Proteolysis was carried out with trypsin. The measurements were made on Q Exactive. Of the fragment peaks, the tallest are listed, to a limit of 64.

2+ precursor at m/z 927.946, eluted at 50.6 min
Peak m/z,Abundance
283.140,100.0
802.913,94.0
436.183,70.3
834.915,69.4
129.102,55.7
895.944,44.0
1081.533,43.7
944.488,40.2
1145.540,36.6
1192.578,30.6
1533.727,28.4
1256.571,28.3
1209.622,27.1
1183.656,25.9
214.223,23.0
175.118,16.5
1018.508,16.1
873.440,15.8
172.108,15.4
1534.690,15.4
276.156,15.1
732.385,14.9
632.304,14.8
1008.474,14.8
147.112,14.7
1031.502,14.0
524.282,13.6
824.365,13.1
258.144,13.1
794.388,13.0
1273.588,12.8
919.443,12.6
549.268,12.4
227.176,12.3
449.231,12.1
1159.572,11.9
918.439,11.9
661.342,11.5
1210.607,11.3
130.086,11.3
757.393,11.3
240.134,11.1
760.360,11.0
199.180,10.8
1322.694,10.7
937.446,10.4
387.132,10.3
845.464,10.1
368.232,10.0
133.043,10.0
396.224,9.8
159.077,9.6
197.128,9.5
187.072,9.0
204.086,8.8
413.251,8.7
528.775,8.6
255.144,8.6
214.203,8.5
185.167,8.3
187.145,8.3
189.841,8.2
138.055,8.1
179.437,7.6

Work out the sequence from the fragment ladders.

The precursor ion at m/z 927.946 carries charge 2+, so its neutral mass is 1853.877 Da.

y series, read from the C-terminus, beginning at water plus a proton (19.018):
y1 147.112: +128.094 = K
y2 276.156: +129.044 = E
y3 436.183: +160.027 = C(+57.02)
y4 549.268: +113.085 = L/I
y6 824.365: +275.097 = maybe M(+15.99) + Q; order not shown
y7 937.446: +113.081 = L/I
y8 1008.474: +71.028 = A
y9 1145.540: +137.066 = H
y10 1273.588: +128.048 = Q
Intact peptide (MH+) less the final y ion: 581.30 = unidentified residues

b ions, from the N-terminus, starting at a proton (1.007):
b 187.072: +186.065 = maybe W, or A + D, or E + G; order not shown
b 918.439: +731.367 = unidentified residues
b 1159.572: +241.133 = maybe L/I + Q; order not shown

Between the cleavages of b 187.072 and y 1273.588, by the precursor mass: 395.23 = unidentified residues
Between the cleavages of b 1159.572 and y 824.365, by the precursor mass: 128.04 = Q
Between the cleavages of b 1159.572 and y 549.268, by the precursor mass: 147.05 = M(+15.99)

Result: [186.065][395.23]QHALQM[Oxidation]LC[Carbamidomethyl]EK, incomplete where a mass is shown. L stands for leucine or isoleucine, which have the same mass.

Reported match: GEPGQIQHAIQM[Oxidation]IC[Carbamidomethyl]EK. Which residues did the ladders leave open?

186.065: GE, 186.064 by calculation
395.23: PGQI, 395.217 by calculation
Calculated mass 1853.876 Da; observed 1853.877 Da.

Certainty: 0.99
Fragment annotation: y1-H2O 129.102 | y1-NH3 130.086 | immonium C(cam) 133.043 | y1 147.112 | a2 159.077 | b2 187.072 | y2-H2O 258.144 | y2 276.156 | int PGQ 283.140 | int PGQI 396.224 | y3 436.183 | int PGQIQ 524.282 | y4 549.268 | y5-CH4SO 632.304 | int PGQIQH 661.342 | y6-CH4SO 760.360 | y14-CH4SO^2 802.913 | y6 824.365 | y14^2 834.915 | parent-CH4SO^2 895.944 | b9 918.439 | parent-NH3^2 919.443 | y7 937.446 | y8-CH4SO 944.488 | y8 1008.474 | y9 1145.540 | b11 1159.572 | y10-NH3 1256.571 | y10 1273.588